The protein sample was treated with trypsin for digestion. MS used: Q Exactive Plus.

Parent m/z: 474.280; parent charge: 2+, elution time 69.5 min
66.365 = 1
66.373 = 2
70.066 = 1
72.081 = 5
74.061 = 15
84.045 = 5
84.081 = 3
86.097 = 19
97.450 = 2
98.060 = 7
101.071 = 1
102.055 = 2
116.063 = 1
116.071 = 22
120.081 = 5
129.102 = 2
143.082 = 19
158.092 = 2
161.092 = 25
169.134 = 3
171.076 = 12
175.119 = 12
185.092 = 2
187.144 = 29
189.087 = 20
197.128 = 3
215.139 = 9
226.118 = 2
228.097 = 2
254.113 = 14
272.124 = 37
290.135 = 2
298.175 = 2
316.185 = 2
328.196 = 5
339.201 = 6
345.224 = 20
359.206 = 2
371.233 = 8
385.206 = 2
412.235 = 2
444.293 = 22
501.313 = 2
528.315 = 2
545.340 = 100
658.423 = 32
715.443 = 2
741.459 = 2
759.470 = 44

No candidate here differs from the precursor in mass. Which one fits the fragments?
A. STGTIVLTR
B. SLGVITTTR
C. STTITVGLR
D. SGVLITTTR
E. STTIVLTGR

Answer: C, STTITVGLR. The counts of b and y ions that match are 3 for A, 1 for B, 8 for C, 1 for D and 6 for E.

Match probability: 99%
Labelled peaks: 175.119 = y1, 345.224 = y3, 444.293 = y4, 545.340 = y5, 658.423 = y6, 759.470 = y7, 189.087 = b2, 290.135 = b3, 158.092 = y1-NH3, 328.196 = y3-NH3, 528.315 = y5-NH3, 741.459 = y7-H2O, 371.233 = y7-H2O++, 171.076 = b2-H2O, 272.124 = b3-H2O, 385.206 = b4-H2O, 161.092 = a2, 187.144 = internal TI-CO, 197.128 = internal TI-H2O, 215.139 = internal TI, 298.175 = internal TTI-H2O, 316.185 = internal TTI, 72.081 = imm(V), 74.061 = imm(T), 86.097 = imm(L/I)